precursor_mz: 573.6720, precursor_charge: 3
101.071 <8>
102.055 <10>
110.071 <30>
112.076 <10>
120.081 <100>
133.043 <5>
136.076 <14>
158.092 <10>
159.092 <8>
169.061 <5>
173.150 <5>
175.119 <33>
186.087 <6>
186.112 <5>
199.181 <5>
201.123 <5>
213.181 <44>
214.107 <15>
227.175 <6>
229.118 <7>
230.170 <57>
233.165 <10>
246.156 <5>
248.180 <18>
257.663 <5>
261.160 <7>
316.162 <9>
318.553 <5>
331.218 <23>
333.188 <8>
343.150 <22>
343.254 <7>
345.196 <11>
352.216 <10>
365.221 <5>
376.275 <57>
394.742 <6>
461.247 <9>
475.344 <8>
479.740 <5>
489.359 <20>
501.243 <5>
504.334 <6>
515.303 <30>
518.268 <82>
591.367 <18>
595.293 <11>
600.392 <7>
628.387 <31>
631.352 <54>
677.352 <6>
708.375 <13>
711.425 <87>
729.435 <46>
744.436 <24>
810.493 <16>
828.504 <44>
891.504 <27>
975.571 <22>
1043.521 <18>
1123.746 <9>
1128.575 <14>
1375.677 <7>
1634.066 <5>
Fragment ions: y1 at 175.119, y2 at 246.156, y3 at 333.188, y4 at 461.247, y5 at 518.268, y6 at 631.352, y7 at 744.436, y8 at 891.504, b1 at 331.218, b3 at 515.303, b4 at 628.387, b5 at 729.435, b6 at 828.504, b7 at 975.571, y1-17 at 158.092, y3-17 at 316.162, y5-17 at 501.243, b5-18 at 711.425, b6-18 at 810.493, a4 at 600.392, int GQ at 186.087, int LL-28 at 199.181, int SL at 201.123, int LL at 227.175, int FL-28 at 233.165, int FL at 261.160, imm. Q at 101.071, imm. F at 120.081, tag ion at 230.170
Peptide: [+229.1629]-TPSLTVFLLGQSAR
ID confidence: firm
Lower-ranked matches: n/a
Modifications: a TMT 6/10/11-plex tag on the N-terminus | Chemical formula: C75[13C]4H132N19[15N]O22 | Explained intensity: 64% | Backbone bonds with an ion: 12 of 13 | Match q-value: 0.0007 | Taxon: Homo sapiens | Neutral mass: 1717.994 Da

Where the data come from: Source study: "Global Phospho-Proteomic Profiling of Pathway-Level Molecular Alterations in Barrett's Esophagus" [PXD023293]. The biological source of the sample is Homo sapiens. Conditions of this sample: material: esophageal biopsy; multiplexed: Barrett's esophagus, paired adjacent normal and non-Barrett's control biopsies. Protease: trypsin. MS/MS acquired on Q Exactive HF-X. Fragments with a clear isotope pattern were recalculated as singly charged ions.